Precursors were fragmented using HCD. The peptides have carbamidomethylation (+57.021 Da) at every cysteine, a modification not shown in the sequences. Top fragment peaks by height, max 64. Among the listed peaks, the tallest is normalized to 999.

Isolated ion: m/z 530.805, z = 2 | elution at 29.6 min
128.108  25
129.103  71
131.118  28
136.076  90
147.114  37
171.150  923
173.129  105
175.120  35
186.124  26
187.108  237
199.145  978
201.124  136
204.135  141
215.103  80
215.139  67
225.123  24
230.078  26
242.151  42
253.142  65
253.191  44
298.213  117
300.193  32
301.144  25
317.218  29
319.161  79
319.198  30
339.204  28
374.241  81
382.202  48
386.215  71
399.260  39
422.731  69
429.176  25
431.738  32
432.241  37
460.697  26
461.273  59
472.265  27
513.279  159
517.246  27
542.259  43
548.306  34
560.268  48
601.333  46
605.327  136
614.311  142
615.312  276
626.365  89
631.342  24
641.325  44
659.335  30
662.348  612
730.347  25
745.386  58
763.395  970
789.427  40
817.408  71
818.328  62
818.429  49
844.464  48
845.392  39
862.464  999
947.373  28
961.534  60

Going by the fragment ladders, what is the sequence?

Neutral mass 1059.595 Da (precursor m/z 530.805, 2+).

y ladder (C-terminus first), start = water + proton (19.018):
y1 147.114: +128.096 = K
y2 204.135: +57.021 = G
y3 317.218: +113.083 = L/I
y4 374.241: +57.023 = G
y5 461.273: +87.032 = S
y6 548.306: +87.033 = S
y7 605.327: +57.021 = G
y8 662.348: +57.021 = G
y9 763.395: +101.047 = T
y10 862.464: +99.069 = V
y11 961.534: +99.070 = V
From the final y ion to the full peptide (MH+): 99.07 = V

Reading the b ions from the N-terminus, with a proton (1.007) as the start:
b2 199.145: +198.138 = maybe V + V
b3 298.213: +99.068 = V
b4 399.260: +101.047 = T

The matched sequence, VVVTGGSSGIGK, has a theoretical mass of 1059.592 Da. Telling L from I takes more than these masses.

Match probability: 0.99
Peaks accounted for: 129.103 y1-H2O, 147.114 y1, 171.150 a2, 173.129 internal-VT-CO, 186.124 y2-H2O, 187.108 y2-NH3, 199.145 b2, 201.124 internal-VT, 204.135 y2, 298.213 b3, 300.193 y3-NH3, 317.218 y3, 374.241 y4, 382.202 y9²⁺, 399.260 b4, 422.731 y10-H2O²⁺, 431.738 y10²⁺, 461.273 y5, 472.265 y11-H2O²⁺, 548.306 y6, 605.327 y7, 662.348 y8, 745.386 y9-H2O, 763.395 y9, 862.464 y10, 961.534 y11